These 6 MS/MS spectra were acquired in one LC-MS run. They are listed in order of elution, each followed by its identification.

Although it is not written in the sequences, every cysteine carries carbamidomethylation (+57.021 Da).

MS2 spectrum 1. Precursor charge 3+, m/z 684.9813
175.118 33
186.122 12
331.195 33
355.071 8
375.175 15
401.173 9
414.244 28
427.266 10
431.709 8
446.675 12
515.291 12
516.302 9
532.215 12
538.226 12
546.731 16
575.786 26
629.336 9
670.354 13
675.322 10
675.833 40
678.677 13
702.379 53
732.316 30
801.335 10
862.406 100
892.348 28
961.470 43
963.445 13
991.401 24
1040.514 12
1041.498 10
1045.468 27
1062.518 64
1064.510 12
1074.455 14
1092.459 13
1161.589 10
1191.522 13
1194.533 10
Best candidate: KTDSEGNCVTVCGEGKPSK (prob. 90%)
Modifications: only the fixed ones
Molecular formula: C81H137N25O33S2
Precursor mass error: -1.5 ppm
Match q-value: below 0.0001
Ions assigned: y3 at 331.195; y7 at 702.379; y8 at 862.406; y8^2+ at 431.709; y9 at 961.470; y10 at 1062.518; y11 at 1161.589; b7 at 732.316; b8 at 892.348; b8^2+ at 446.675; b9 at 991.401; b10 at 1092.459; b10^2+ at 546.731; b11 at 1191.522; b10-H2O at 1074.455; b10-NH3^2+ at 538.226; GK internal at 186.122

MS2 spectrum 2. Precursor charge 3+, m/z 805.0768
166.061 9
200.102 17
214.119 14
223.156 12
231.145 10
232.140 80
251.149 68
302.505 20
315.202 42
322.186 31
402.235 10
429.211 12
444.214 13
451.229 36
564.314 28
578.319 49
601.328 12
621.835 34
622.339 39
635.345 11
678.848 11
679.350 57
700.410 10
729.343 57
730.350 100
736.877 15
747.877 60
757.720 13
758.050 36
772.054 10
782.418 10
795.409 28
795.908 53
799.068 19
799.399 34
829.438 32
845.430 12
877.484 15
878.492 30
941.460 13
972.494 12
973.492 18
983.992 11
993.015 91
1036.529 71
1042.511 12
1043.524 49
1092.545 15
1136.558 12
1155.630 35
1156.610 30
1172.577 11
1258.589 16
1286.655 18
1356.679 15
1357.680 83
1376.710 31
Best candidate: AAAQSPAKTDTESPTKEVAQSPAK (prob. 99%)
Modifications: none
Molecular formula: C101H169N29O39
Precursor mass error: -1.9 ppm
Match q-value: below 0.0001
Ions assigned: y3 at 315.202; y4 at 402.235; y6 at 601.328; y8 at 829.438; y11 at 1155.630; y11^2+ at 578.319; y12^2+ at 621.835; y14^2+ at 736.877; y19^2+ at 993.015; y20^2+ at 1036.529; y22^3+ at 757.720; b3 at 214.119; b5 at 429.211; b10 at 941.460; b11 at 1042.511; b13 at 1258.589; y19-H2O^2+ at 983.992; parent-H2O^3+ at 799.068; parent-NH3^3+ at 799.399; y12^2+ isotope at 622.339

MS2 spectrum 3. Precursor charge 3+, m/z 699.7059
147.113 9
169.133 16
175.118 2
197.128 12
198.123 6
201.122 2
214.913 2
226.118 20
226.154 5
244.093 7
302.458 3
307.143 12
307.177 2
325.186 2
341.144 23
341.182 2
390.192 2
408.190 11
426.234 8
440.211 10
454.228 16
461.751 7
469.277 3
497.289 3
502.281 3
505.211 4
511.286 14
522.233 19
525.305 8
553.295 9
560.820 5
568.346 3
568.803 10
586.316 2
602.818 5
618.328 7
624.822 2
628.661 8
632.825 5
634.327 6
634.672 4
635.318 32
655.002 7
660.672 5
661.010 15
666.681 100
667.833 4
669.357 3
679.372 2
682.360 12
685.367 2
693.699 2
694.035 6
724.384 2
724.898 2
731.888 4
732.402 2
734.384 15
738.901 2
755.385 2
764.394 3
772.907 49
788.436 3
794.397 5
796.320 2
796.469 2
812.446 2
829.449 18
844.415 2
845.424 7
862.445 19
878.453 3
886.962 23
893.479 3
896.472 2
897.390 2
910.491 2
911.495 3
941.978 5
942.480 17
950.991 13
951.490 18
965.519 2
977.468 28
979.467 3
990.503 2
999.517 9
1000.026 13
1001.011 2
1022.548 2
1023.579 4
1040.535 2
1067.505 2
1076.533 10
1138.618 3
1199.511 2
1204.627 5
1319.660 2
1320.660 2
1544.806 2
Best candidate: VPQDLPKDKVDQVINTCK (prob. 99%)
Modifications: only the fixed ones
Molecular formula: C90H153N25O30S
Precursor mass error: +1.1 ppm
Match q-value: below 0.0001
Ions assigned: y1 at 147.113; y2 at 307.143; y3 at 408.190; y4 at 522.233; y5 at 635.318; y6 at 734.384; y7 at 862.445; y8 at 977.468; y9 at 1076.533; y10 at 1204.627; y10^2+ at 602.818; y11 at 1319.660; y12^2+ at 724.384; y13 at 1544.806; y13^2+ at 772.907; y14^2+ at 829.449; y15^2+ at 886.962; y16^2+ at 950.991; y16^3+ at 634.327; y17^2+ at 999.517; y17^3+ at 666.681; b2 at 197.128; b3 at 325.186; b4 at 440.211; b5 at 553.295; b9^2+ at 511.286; b10^2+ at 560.820; b11^2+ at 618.328; b12^2+ at 682.360; b14^2+ at 788.436; y4-NH3 at 505.211; y7-NH3 at 845.424; y13-NH3^2+ at 764.394; y15-NH3^2+ at 878.453; y16-H2O^2+ at 941.978; y16-NH3^2+ at 942.480; y17-H2O^2+ at 990.503; b3-H2O at 307.177; b9-H2O^2+ at 502.281; a2 at 169.133; a5 at 525.305; parent-H2O^3+ at 693.699; PQ-CO internal at 198.123; PQ internal at 226.118; PK internal at 226.154; QD internal at 244.093; PQD internal at 341.144; PKD internal at 341.182; PQDL internal at 454.228; PKDK internal at 469.277; PKDKV internal at 568.346; PQDLPK internal at 679.372; y16^2+ isotope at 951.490; y17^2+ isotope at 1000.026; y11 isotope at 1320.660

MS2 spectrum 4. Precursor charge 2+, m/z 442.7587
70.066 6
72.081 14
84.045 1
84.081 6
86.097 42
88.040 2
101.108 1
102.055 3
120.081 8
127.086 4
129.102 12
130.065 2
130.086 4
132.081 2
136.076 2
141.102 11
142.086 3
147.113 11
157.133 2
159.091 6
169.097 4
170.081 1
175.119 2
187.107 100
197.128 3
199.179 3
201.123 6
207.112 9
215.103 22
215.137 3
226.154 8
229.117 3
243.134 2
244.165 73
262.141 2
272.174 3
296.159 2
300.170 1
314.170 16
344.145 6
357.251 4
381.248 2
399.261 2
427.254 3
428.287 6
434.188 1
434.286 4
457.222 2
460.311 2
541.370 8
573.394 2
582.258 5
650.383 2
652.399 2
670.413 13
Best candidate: DVELAIPK (prob. 99%)
Modifications: none
Molecular formula: C40H69N9O13
Precursor mass error: +1.5 ppm
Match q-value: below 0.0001
Ions assigned: y1 at 147.113; y2 at 244.165; y3 at 357.251; y4 at 428.287; y5 at 541.370; y6 at 670.413; b2 at 215.103; b3 at 344.145; y1-H2O at 129.102; y1-NH3 at 130.086; y2-H2O at 226.154; y6-H2O at 652.399; a1 at 88.040; a2 at 187.107; VE-CO internal at 201.123; EL-CO internal at 215.137; VE internal at 229.117; EL internal at 243.134; ELA-H2O internal at 296.159; ELA internal at 314.170; ELAI internal at 427.254; P immonium at 70.066; V immonium at 72.081; E-H2O immonium at 84.045; K-NH3 immonium at 84.081; L/I immonium at 86.097; K immonium at 101.108; E immonium at 102.055

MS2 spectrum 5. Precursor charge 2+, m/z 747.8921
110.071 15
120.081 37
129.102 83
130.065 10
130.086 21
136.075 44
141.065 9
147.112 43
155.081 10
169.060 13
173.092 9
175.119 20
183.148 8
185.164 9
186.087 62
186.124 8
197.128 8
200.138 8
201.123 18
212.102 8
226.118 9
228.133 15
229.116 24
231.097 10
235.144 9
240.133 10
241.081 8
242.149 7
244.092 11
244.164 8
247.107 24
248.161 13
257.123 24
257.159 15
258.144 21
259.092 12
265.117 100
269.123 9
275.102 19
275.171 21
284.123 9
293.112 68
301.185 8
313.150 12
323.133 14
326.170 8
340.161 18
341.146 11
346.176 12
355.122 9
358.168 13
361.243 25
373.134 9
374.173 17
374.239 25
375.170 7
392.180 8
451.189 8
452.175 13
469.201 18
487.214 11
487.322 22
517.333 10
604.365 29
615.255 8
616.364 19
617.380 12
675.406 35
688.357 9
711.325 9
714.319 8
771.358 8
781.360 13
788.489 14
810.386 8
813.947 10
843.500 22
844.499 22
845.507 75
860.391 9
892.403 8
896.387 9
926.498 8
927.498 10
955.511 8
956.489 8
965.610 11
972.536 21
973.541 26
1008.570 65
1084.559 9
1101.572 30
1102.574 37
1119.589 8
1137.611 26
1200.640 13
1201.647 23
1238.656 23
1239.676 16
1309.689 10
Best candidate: ANATEYGLASGVLTK (prob. 99%)
Modifications: none
Molecular formula: C65H107N17O23
Precursor mass error: -2.0 ppm
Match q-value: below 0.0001
Ions assigned: y1 at 147.112; y2 at 248.161; y3 at 361.243; y5 at 517.333; y6 at 604.365; y7 at 675.406; y8 at 788.489; y9 at 845.507; y10 at 1008.570; y11 at 1137.611; y12 at 1238.656; y13 at 1309.689; b2 at 186.087; b3 at 257.123; b4 at 358.168; b5 at 487.214; y1-H2O at 129.102; y1-NH3 at 130.086; b2-NH3 at 169.060; b4-H2O at 340.161; b4-NH3 at 341.146; b5-H2O at 469.201; GLA internal at 242.149; Y immonium at 136.075

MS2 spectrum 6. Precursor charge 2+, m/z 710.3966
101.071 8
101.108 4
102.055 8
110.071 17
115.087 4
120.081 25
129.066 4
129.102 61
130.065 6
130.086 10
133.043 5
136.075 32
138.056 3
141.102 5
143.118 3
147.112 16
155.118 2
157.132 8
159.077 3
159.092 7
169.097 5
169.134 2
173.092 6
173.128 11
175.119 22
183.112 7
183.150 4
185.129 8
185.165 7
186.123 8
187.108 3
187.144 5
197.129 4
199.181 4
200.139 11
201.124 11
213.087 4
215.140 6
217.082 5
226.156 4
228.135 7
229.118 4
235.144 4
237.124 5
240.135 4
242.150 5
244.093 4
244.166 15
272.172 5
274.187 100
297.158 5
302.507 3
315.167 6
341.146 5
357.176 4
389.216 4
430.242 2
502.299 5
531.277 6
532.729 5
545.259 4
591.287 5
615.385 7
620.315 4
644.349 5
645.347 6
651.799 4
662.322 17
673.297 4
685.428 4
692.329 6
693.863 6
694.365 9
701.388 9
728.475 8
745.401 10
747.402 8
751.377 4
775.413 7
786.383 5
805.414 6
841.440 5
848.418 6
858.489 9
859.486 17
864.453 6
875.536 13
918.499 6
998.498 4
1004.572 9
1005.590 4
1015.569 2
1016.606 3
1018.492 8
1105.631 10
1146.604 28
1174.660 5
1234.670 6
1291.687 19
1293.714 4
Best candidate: KGETEFLLLDVR (prob. 99%)
Modifications: none
Molecular formula: C64H106N16O20
Precursor mass error: +1.2 ppm
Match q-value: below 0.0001
Ions assigned: y1 at 175.119; y2 at 274.187; y3 at 389.216; y4 at 502.299; y5 at 615.385; y6 at 728.475; y7 at 875.536; y8 at 1004.572; y9 at 1105.631; y10 at 1234.670; y11 at 1291.687; b2 at 186.123; b3 at 315.167; b5 at 545.259; b6 at 692.329; b7 at 805.414; b8 at 918.499; b10 at 1146.604; b2-NH3 at 169.097; b3-H2O at 297.158; a1 at 101.108; parent-H2O^2+ at 701.388; E immonium at 102.055; F immonium at 120.081

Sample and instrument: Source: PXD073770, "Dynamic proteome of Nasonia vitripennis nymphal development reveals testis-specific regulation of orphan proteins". The sample was obtained from Nasonia vitripennis. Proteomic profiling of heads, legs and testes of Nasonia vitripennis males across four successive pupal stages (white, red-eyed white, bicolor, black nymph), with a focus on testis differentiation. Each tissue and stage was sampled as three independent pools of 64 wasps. Proteolysis: trypsin. Recorded on Q Exactive HF.